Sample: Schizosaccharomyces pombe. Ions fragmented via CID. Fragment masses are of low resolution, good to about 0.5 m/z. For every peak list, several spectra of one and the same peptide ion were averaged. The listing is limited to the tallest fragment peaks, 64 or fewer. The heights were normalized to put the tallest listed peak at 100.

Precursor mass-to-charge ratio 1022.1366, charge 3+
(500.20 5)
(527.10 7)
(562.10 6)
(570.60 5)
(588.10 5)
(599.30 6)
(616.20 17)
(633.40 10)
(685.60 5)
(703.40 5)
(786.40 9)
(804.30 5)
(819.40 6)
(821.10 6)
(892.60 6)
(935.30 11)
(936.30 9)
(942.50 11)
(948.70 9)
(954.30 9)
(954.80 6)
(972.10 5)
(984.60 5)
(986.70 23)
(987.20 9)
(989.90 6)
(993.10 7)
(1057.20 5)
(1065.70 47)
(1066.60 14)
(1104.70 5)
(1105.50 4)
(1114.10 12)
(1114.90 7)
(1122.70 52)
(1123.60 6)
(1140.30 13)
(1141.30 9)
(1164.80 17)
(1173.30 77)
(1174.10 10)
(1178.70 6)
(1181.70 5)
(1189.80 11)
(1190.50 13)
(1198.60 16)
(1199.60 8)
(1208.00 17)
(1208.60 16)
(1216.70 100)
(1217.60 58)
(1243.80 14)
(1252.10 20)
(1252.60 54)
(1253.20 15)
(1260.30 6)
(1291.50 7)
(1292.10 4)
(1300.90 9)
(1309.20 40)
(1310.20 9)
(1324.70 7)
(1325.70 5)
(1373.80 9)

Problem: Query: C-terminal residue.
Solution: K (lysine).

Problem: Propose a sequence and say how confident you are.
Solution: GFNENASTNGTTSFNVVAISSM[Oxidation]EGHYVSK 0.99

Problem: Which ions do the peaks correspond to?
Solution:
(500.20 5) [?]
(527.10 7) [?]
(562.10 6) [b5]
(570.60 5) [?]
(588.10 5) [?]
(599.30 6) [?]
(616.20 17) [b6-NH3 or y5-NH3]
(633.40 10) [y5]
(685.60 5) [?]
(703.40 5) [?]
(786.40 9) [?]
(804.30 5) [b8-NH3]
(819.40 6) [y7]
(821.10 6) [?]
(892.60 6) [y16++]
(935.30 11) [b9]
(936.30 9) [?]
(942.50 11) [?]
(948.70 9) [?]
(954.30 9) [y27+++ or b19-H2O++]
(954.80 6) [?]
(972.10 5) [?]
(984.60 5) [?]
(986.70 23) [y18++]
(987.20 9) [?]
(989.90 6) [?]
(993.10 7) [?]
(1057.20 5) [?]
(1065.70 47) [y20++]
(1066.60 14) [?]
(1104.70 5) [?]
(1105.50 4) [?]
(1114.10 12) [?]
(1114.90 7) [?]
(1122.70 52) [y21++]
(1123.60 6) [?]
(1140.30 13) [y10]
(1141.30 9) [y10 isotope]
(1164.80 17) [?]
(1173.30 77) [y22++]
(1174.10 10) [?]
(1178.70 6) [?]
(1181.70 5) [?]
(1189.80 11) [?]
(1190.50 13) [?]
(1198.60 16) [?]
(1199.60 8) [?]
(1208.00 17) [?]
(1208.60 16) [?]
(1216.70 100) [y23++ or b24++]
(1217.60 58) [?]
(1243.80 14) [?]
(1252.10 20) [y24++]
(1252.60 54) [?]
(1253.20 15) [?]
(1260.30 6) [?]
(1291.50 7) [?]
(1292.10 4) [?]
(1300.90 9) [?]
(1309.20 40) [y25++]
(1310.20 9) [?]
(1324.70 7) [y12]
(1325.70 5) [y12 isotope]
(1373.80 9) [y26++]